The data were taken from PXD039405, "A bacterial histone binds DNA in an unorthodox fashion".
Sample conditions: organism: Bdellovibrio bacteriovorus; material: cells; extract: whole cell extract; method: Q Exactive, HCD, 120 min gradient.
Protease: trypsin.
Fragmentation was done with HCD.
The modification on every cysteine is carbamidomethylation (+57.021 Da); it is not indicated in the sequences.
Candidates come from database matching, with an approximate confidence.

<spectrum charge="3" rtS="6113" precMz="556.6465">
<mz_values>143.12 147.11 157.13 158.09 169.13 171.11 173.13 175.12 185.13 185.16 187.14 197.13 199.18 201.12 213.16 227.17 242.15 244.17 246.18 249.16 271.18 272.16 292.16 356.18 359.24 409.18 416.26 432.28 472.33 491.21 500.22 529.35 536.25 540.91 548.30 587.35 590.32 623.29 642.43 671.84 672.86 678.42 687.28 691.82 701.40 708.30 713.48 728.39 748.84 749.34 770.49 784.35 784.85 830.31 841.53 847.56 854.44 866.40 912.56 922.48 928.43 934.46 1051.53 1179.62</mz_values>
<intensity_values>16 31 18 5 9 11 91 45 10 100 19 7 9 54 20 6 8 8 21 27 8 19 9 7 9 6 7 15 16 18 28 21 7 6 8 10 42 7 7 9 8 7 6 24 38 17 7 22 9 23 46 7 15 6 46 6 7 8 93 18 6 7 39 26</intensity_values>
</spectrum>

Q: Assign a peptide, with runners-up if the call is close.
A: VILYKEEDFVSVVK
Probability: 0.99

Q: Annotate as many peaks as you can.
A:
| m/z | ion |
|---|---|
| 147.11 | y1 |
| 246.18 | y2 |
| 173.13 | y3(2+) |
| 432.28 | y4 |
| 678.42 | y6 |
| 922.48 | y8 |
| 1051.53 | y9 |
| 1179.62 | y10 |
| 590.32 | y10(2+) |
| 671.84 | y11(2+) |
| 728.39 | y12(2+) |
| 213.16 | b2 |
| 185.16 | a2 |
| 491.21 | internal EDFV |

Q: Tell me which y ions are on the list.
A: y1, y2, y3, y4, y6, y8, y9, y10, y11 and y12.

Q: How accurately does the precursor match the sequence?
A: The error is -0.3 ppm relative to the theoretical m/z of 556.6467.

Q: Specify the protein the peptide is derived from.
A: NAD(P)H-quinone oxidoreductase (B9G79_16795, A0A1Z3NCD3, Bdellovibrio bacteriovorus), residues 188 to 201.